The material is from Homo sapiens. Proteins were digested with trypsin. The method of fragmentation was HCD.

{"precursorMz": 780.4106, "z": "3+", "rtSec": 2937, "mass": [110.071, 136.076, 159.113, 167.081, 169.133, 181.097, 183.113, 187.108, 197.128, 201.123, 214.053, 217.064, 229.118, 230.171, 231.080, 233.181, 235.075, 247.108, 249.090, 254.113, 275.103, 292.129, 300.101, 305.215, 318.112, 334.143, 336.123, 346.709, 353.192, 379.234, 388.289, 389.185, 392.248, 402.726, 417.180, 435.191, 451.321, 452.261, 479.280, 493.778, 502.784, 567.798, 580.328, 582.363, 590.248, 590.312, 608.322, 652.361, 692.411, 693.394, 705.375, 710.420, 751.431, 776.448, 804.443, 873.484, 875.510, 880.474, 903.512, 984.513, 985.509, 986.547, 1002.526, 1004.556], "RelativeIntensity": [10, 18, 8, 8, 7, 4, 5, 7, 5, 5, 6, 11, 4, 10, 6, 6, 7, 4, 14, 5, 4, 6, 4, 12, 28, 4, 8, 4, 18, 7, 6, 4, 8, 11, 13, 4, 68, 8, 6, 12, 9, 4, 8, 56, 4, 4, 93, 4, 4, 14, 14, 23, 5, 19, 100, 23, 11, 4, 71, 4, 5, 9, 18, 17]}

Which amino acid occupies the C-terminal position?
That is lysine (K).

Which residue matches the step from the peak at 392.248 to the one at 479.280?
Between the peaks lies a gap of 87.032, matching serine (S), for which the residue mass is 87.032.

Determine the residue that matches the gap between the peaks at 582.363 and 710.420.
Taking the difference yields 128.057, in agreement with glutamine (Q), residue mass 128.059.

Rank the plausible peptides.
{"[TMTpro]-SSEPVVTM[Oxidation]SVEYQMK[TMTpro]": "99%"}

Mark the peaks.
136.076 [immonium Y], 159.113 [int(SV-28)], 169.133 [int(PV-28)], 183.113 [int(VT-18)], 187.108 [int(SV)], 197.128 [int(PV)], 201.123 [int(VT)], 217.064 [int(M[Oxidation]S-18)], 229.118 [int(VE)], 231.080 [int(TM[Oxidation]-18)], 235.075 [int(M[Oxidation]S)], 249.090 [int(TM[Oxidation])], 292.129 [int(YQ)], 305.215 [whole tag], 318.112 [int(TM[Oxidation]S-18)], 334.143 [int(M[Oxidation]SV)], 336.123 [int(TM[Oxidation]S)], 392.248 [b1], 435.191 [int(VTM[Oxidation]S)], 451.321 [y1], 479.280 [b2], 580.328 [a3], 582.363 [y2], 590.312 [b3-18], 608.322 [b3], 692.411 [y3-18], 693.394 [y3-17], 705.375 [b4], 710.420 [y3], 776.448 [a5], 804.443 [b5], 873.484 [y4], 903.512 [b6], 984.513 [y5-18], 985.509 [y5-17], 986.547 [b7-18], 1002.526 [y5], 1004.556 [b7]

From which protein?
Protein SON (SON, P18583), residues 259 to 273.

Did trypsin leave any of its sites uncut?
None present.

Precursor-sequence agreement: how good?
Taking 780.4088 as the calculated m/z, the error equals +2.3 ppm.